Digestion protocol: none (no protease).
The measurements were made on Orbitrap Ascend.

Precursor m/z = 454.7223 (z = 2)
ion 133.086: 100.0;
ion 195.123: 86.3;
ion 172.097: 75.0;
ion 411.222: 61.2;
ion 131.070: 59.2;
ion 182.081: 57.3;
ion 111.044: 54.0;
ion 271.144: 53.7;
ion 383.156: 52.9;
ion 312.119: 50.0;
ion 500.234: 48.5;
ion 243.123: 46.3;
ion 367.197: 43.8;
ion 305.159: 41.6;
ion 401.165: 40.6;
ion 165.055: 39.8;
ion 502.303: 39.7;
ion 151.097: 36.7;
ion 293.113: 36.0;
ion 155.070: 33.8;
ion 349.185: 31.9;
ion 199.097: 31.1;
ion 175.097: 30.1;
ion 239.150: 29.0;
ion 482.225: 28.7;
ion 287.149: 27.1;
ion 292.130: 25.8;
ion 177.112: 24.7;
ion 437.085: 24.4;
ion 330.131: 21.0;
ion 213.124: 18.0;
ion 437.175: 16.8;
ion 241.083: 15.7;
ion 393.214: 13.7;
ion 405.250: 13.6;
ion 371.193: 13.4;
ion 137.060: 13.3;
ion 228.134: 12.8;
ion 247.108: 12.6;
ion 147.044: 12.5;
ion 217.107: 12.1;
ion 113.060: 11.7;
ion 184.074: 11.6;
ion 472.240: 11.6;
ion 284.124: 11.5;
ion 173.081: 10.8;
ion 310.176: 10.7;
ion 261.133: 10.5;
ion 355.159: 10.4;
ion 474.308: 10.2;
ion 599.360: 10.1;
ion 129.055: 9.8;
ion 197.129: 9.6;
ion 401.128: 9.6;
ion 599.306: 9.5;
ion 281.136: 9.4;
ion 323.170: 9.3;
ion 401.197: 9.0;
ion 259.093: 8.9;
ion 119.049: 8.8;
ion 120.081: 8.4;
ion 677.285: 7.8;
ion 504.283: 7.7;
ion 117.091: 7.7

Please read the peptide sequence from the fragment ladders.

The 2+ precursor at m/z 454.7223 corresponds to a neutral mass of 907.430 Da.

From a start of one proton (1.007), the b ions read from the N-terminal end:
b2 259.093: +258.086 = perhaps E + E
b3 330.131: +71.038 = A
b4 401.165: +71.034 = A
b5 500.234: +99.069 = V
b6 599.306: +99.072 = V
Last b ion to whole peptide (MH+, less water): 291.12 = tentatively Q + Y, order unknown

Putting the steps together: [gap 258.086]AAVV[gap 291.12]. This is not a full sequence.

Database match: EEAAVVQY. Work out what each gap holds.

258.086: EE, 258.085 by calculation
291.12: QY, 291.122 by calculation
Its calculated mass is 907.429 Da, and the precursor gives 907.430.

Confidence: high
Peak identities: y1 (182.081); b2 (259.093); b3 (330.131); b4 (401.165); b5 (500.234); b6 (599.306); y2-H2O (292.130); y2-NH3 (293.113); b2-H2O (241.083); b3-H2O (312.119); b4-H2O (383.156); b5-H2O (482.225); a5 (472.240); int(EAAV) (371.193)